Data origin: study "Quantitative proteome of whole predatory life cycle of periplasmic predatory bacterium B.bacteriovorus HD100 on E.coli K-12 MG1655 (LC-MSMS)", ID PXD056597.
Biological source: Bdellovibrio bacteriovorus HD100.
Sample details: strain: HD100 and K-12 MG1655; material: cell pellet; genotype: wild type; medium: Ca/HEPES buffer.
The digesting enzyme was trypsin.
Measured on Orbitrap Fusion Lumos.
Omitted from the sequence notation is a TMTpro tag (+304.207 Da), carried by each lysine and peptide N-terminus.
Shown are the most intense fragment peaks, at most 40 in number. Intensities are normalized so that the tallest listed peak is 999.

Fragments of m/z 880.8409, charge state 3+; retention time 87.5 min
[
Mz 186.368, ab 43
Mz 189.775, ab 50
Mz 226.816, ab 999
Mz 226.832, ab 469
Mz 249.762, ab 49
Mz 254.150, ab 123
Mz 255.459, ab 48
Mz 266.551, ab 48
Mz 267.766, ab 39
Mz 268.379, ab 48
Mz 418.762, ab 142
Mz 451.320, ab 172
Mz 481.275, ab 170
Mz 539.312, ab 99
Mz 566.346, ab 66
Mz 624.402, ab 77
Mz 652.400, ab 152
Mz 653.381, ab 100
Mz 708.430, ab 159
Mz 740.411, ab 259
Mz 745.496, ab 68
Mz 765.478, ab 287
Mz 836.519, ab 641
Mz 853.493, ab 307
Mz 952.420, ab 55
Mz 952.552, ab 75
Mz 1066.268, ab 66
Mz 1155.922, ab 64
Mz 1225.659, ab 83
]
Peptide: AYILAPVGLNVGDTVISSDK
Confidence in the match: 50%
Also possible: AYIIAPVGLNVGDTVLSSDK (50%)
Precursor neutral mass: 2639.501 Da
Assignments for the leading candidate:
[
Mz 186.368, ab 43, ion ?
Mz 189.775, ab 50, ion ?
Mz 226.816, ab 999, ion ?
Mz 226.832, ab 469, ion ?
Mz 249.762, ab 49, ion ?
Mz 254.150, ab 123, ion int. PVG
Mz 255.459, ab 48, ion ?
Mz 266.551, ab 48, ion ?
Mz 267.766, ab 39, ion ?
Mz 268.379, ab 48, ion ?
Mz 418.762, ab 142, ion ?
Mz 451.320, ab 172, ion y1+
Mz 481.275, ab 170, ion int. PVGLN
Mz 539.312, ab 99, ion b2+
Mz 566.346, ab 66, ion y2+
Mz 624.402, ab 77, ion a3+
Mz 652.400, ab 152, ion b3+
Mz 653.381, ab 100, ion y3+
Mz 708.430, ab 159, ion ?
Mz 740.411, ab 259, ion y4+
Mz 745.496, ab 68, ion ?
Mz 765.478, ab 287, ion b4+
Mz 836.519, ab 641, ion b5+
Mz 853.493, ab 307, ion y5+
Mz 952.420, ab 55, ion ?
Mz 952.552, ab 75, ion ?
Mz 1066.268, ab 66, ion ?
Mz 1155.922, ab 64, ion ?
Mz 1225.659, ab 83, ion y9+
]